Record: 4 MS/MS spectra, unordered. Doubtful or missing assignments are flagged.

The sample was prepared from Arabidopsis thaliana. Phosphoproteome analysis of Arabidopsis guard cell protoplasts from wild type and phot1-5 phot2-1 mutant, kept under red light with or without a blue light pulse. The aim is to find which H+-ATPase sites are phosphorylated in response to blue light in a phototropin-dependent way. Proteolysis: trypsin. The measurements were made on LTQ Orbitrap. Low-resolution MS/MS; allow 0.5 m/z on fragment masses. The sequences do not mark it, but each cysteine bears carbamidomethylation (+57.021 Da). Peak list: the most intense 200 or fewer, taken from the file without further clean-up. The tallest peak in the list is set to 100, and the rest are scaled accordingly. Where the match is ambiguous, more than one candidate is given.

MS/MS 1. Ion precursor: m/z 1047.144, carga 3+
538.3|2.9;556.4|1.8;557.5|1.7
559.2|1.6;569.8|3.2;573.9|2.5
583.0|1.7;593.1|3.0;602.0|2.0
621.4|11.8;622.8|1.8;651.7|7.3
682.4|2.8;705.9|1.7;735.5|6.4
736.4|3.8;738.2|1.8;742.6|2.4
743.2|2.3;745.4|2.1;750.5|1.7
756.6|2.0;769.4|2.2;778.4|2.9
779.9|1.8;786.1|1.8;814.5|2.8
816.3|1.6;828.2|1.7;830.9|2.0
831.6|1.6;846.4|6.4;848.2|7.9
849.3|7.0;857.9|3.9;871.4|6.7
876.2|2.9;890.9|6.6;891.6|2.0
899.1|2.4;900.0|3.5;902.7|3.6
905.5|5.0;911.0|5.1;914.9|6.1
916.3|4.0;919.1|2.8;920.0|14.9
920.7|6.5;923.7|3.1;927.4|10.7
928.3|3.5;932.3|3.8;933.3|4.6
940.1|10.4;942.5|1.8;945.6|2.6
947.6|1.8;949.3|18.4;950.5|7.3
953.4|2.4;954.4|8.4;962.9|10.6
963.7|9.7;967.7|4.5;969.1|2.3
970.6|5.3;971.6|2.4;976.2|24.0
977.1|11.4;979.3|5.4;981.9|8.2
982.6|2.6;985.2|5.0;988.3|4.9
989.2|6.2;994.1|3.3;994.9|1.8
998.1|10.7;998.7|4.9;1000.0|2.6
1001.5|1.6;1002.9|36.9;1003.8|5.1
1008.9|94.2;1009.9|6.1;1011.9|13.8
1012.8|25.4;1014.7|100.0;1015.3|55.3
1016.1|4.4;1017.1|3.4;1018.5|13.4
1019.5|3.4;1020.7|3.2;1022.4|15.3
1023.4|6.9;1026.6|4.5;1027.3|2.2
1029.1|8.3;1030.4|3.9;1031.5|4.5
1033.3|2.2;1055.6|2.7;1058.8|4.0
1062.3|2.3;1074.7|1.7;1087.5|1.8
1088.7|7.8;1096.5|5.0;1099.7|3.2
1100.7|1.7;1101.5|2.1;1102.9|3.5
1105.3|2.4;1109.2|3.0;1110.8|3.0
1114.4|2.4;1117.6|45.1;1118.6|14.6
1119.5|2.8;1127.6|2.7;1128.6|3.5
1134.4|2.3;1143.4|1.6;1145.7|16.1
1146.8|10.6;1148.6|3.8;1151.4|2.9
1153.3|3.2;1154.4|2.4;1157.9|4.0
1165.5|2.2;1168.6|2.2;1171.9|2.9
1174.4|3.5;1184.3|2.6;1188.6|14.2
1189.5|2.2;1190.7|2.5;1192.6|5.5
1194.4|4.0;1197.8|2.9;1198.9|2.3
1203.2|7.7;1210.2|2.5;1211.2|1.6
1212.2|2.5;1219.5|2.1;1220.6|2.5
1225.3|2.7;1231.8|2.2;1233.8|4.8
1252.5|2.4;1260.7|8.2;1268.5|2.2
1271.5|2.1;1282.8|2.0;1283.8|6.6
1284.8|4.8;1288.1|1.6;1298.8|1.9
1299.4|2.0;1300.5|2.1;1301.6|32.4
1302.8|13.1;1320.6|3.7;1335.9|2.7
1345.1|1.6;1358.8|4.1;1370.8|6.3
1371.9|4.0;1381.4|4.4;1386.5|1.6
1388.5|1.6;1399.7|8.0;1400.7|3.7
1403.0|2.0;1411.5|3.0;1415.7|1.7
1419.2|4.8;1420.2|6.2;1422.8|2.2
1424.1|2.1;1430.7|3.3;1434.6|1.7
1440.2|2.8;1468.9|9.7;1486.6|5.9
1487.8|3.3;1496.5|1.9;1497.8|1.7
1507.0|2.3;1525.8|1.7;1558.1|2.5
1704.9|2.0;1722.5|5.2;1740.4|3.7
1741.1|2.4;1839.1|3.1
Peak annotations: 621.4 -> y7, 1145.7 -> y12, 1486.6 -> y15, 920.0 -> y19(2+), 1011.9 -> y21(2+), 745.4 -> b6, 846.4 -> b7, 1018.5 -> b9, 1117.6 -> b10, 1188.6 -> b11, 1301.6 -> b12, 954.4 -> b18(2+), 998.1 -> b19(2+), 1468.9 -> b29(2+), 1127.6 -> y12-18, 927.4 -> y20-98(2+), 962.9 -> y21-98(2+), 1002.9 -> y21-18(2+), 1012.8 -> y22-98(2+), 778.4 -> b16-98(2+), 905.5 -> b18-98(2+), 949.3 -> b19-98(2+) or y10, 1014.7 -> parent-98(3+), 1019.5 -> b9 13C, 1118.6 -> b10 13C, 1146.8 -> y12 13C, 1189.5 -> b11 13C, 1302.8 -> b12 13C, 1487.8 -> y15 13C
Match: KKDEEDTTAVAIGGS(+79.97)AS(+79.97)SSPVTLNGGGFVGK [30%]; KKDEEDTTAVAIGGS(+79.97)ASS(+79.97)SPVTLNGGGFVGK [25%]; KKDEEDTTAVAIGGS(+79.97)ASSS(+79.97)PVTLNGGGFVGK [20%]; KKDEEDTTAVAIGGSAS(+79.97)S(+79.97)SPVTLNGGGFVGK [10%]
The site of the modification is ambiguous.
Organism: Arabidopsis thaliana
Precursor neutral mass: 3138.410 Da

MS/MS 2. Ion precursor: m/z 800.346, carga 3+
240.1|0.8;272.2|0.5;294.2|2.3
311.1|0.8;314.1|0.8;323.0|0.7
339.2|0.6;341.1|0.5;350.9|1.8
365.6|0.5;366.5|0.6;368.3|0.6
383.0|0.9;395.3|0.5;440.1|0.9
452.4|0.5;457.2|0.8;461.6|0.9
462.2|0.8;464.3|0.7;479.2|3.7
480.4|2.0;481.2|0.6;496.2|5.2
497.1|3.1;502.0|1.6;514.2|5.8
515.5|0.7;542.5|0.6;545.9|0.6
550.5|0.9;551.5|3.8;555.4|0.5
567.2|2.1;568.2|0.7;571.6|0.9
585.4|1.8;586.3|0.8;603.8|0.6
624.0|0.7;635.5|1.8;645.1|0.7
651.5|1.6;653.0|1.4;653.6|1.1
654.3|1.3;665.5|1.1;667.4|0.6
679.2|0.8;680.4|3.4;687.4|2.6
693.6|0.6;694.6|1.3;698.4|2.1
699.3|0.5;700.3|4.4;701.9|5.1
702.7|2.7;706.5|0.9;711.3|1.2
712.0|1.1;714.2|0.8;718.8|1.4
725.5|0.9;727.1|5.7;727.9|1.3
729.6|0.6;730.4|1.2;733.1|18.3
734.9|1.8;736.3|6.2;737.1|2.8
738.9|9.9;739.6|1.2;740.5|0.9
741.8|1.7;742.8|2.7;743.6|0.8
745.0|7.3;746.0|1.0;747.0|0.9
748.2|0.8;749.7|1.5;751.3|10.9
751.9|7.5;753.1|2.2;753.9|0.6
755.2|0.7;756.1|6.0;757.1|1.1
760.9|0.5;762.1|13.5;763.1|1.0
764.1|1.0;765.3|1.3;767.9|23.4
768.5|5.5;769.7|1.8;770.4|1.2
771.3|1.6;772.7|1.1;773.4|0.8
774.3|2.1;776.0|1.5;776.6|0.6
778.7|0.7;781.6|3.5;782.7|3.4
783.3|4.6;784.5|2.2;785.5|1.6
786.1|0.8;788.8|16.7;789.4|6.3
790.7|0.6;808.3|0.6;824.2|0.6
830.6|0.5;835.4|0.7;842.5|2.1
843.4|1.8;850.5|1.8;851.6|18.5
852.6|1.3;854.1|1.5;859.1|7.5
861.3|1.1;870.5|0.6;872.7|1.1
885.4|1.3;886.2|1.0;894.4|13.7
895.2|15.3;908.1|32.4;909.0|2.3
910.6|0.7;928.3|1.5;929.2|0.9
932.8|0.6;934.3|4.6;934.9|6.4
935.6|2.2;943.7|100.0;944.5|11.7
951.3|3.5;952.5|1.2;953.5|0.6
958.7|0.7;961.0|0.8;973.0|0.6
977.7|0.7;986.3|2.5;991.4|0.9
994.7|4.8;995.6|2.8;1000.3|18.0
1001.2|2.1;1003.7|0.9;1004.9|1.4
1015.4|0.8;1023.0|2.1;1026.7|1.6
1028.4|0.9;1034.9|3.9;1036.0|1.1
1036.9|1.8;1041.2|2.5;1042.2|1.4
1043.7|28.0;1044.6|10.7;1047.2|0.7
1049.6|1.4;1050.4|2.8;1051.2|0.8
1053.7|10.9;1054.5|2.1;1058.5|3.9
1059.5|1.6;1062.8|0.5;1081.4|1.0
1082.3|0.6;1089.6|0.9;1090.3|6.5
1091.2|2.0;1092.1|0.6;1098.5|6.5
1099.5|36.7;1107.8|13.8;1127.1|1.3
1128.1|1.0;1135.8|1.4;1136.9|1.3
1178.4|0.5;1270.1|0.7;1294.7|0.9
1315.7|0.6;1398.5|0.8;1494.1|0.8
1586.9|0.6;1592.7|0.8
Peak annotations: 294.2 -> y2, 736.3 -> y12(2+), 851.6 -> y14(2+), 908.1 -> y15(2+), 943.7 -> y16(2+), 1000.3 -> y17(2+), 1043.7 -> y18(2+), 1107.8 -> y19(2+), 738.9 -> y19(3+), 514.2 -> b5, 698.4 -> b7, 1053.7 -> b19(2+), 687.4 -> y12-98(2+), 745.0 -> y13-98(2+), 859.1 -> y15-98(2+), 894.4 -> y16-98(2+), 994.7 -> y18-98(2+), 1058.5 -> y19-98(2+), 496.2 -> b5-18, 567.2 -> b6-18, 680.4 -> b7-18, 767.9 -> parent-98(3+), 568.2 -> b6-18 13C, 699.3 -> b7 13C
Match: GQQSIAIDDS(+79.97)NTSGHENRDFK [45%]; GQQSIAIDDSNTS(+79.97)GHENRDFK [35%]; GQQSIAIDDSNT(+79.97)SGHENRDFK [15%]
The site of the modification is ambiguous.
Precursor neutral mass: 2398.016 Da

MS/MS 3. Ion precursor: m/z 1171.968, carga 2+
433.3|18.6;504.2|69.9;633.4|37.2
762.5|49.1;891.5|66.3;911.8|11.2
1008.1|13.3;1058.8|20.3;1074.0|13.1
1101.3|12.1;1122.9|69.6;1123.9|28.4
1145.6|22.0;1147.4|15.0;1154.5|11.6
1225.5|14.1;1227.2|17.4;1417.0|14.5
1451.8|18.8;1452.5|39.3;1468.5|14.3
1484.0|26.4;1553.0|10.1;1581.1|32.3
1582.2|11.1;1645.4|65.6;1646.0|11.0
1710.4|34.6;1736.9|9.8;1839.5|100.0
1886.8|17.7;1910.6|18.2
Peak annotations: 433.3 -> y3, 504.2 -> y4, 633.4 -> y5, 762.5 -> y6, 891.5 -> y7, 1645.4 -> y13, 1886.8 -> y15, 1452.5 -> b12, 1710.4 -> b14, 1839.5 -> b15, 1910.6 -> b16, 1058.8 -> y18-98(2+), 1154.5 -> b10-98, 1225.5 -> b11-98, 1122.9 -> parent-98(2+)
Match: (+42.01)-SLTLLQGYS(+79.97)S(+79.97)AEEEEAEER [40%]; (+42.01)-S(+79.97)LTLLQGYS(+79.97)SAEEEEAEER [15%]; (+42.01)-SLT(+79.97)LLQGYS(+79.97)SAEEEEAEER [10%]; (+42.01)-S(+79.97)LTLLQGYSS(+79.97)AEEEEAEER [10%]
The site of the modification is ambiguous.
Precursor neutral mass: 2341.921 Da

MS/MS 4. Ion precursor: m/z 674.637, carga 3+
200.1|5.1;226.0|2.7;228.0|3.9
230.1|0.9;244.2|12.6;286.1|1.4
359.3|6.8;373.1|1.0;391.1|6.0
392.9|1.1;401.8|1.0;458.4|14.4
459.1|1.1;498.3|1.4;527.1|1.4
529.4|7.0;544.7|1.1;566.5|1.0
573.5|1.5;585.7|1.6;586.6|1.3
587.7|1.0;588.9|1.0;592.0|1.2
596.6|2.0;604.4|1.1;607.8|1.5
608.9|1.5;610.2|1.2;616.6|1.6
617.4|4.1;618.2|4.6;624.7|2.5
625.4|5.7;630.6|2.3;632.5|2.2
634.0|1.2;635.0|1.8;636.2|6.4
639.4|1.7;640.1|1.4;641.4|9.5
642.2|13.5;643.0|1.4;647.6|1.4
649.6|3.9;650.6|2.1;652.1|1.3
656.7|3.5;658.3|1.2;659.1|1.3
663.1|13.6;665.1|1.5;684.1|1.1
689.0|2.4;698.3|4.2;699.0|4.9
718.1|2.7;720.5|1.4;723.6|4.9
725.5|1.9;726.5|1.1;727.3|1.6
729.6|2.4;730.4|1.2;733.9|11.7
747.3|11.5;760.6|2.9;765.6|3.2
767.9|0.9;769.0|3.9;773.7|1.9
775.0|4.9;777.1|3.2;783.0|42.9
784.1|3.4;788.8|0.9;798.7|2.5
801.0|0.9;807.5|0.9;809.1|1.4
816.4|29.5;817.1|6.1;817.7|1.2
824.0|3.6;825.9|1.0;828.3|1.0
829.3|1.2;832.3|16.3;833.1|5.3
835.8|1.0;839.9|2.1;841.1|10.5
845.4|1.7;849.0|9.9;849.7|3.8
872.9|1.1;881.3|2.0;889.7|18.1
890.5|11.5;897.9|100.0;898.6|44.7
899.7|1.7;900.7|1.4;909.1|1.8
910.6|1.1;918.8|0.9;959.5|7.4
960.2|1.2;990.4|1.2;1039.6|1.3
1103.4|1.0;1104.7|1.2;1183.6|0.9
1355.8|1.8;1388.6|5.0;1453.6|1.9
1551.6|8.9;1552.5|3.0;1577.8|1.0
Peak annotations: 244.2 -> y2, 359.3 -> y3, 458.4 -> y4, 529.4 -> y5, 617.4 -> y10(2+), 723.6 -> y12(2+), 816.4 -> y14(2+), 897.9 -> y15(2+), 391.1 -> b3, 747.3 -> b12(2+), 783.0 -> b13(2+), 832.3 -> b14(2+), 624.7 -> y11-98(2+), 849.0 -> y15-98(2+), 698.3 -> b12-98(2+), 733.9 -> b13-98(2+), 841.1 -> b15-98(2+), 889.7 -> b16-98(2+) or b15(2+), 642.2 -> parent-98(3+)
Match: NLYGEVIGT(+79.97)RT(+79.97)EAVDPK [98%]
Modified residues: phosphorylation on T9 and phosphorylation on T11
Formula: C81H134N22O34P2
Precursor neutral mass: 2020.889 Da